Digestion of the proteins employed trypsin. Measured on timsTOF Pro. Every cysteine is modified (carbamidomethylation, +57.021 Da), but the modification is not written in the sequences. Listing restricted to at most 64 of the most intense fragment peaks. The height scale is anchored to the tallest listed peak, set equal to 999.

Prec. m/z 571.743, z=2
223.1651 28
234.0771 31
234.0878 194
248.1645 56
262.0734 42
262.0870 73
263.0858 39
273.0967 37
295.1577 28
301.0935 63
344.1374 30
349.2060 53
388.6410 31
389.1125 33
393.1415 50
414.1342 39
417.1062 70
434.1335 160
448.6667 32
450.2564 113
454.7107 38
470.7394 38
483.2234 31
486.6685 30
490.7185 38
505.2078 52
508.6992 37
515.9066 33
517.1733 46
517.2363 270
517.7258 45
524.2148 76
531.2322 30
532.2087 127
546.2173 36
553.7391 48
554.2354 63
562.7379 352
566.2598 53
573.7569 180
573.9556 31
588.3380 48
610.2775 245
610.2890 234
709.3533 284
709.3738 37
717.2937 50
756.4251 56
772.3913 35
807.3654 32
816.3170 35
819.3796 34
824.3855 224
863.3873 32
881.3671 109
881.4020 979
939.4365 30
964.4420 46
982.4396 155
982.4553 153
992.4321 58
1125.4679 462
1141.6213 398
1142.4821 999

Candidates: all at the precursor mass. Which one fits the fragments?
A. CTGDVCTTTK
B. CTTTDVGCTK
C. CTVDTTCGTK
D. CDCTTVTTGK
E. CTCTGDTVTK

Answer: A, CTGDVCTTTK. Matching the b and y ions to the spectrum gives 10 for A, 4 for B, 5 for C, 1 for D and 4 for E.

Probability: 0.99
Matched peaks: [(234.0878, "a2"), (248.1645, "y2"), (262.0870, "b2"), (301.0935, "b3-H2O"), (349.2060, "y3"), (434.1335, "b4"), (450.2564, "y4"), (483.2234, "y9-NH3 2+"), (562.7379, "parent-H2O 2+"), (610.2890, "y5"), (709.3533, "y6"), (807.3654, "y7-NH3"), (824.3855, "y7"), (863.3873, "y8-H2O"), (881.4020, "y8"), (964.4420, "y9-H2O"), (982.4553, "y9"), (1142.4821, "parent")]